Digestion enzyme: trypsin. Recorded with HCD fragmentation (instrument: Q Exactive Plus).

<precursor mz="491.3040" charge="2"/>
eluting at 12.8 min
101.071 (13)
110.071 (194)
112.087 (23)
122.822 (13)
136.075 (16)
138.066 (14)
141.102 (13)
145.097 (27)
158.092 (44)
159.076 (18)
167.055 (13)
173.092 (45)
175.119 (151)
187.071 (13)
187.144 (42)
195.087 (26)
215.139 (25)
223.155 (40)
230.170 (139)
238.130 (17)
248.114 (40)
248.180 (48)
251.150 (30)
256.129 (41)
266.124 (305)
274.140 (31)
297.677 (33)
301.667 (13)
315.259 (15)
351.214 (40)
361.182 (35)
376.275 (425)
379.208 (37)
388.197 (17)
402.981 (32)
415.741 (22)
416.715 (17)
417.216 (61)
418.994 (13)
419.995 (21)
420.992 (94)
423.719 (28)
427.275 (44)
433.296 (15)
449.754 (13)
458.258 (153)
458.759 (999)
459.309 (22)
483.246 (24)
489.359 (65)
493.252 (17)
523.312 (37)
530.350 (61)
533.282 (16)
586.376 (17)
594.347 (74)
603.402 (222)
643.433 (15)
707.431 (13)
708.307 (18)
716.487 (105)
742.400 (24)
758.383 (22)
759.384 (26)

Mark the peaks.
{"101.071": "a2", "110.071": "immonium H", "230.170": "tag ion", "238.130": "a3", "248.114": "b3-H2O", "266.124": "b3", "351.214": "a4", "376.275": "y1", "379.208": "b4", "427.275": "y5++", "489.359": "y2", "493.252": "b5", "586.376": "y3-NH3", "603.402": "y3", "716.487": "y4"}

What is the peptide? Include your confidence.
AGHINLK[+229.1629] (0.90)

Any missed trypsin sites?
None.

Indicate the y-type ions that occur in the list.
y1, y2, y3, y4 and y5.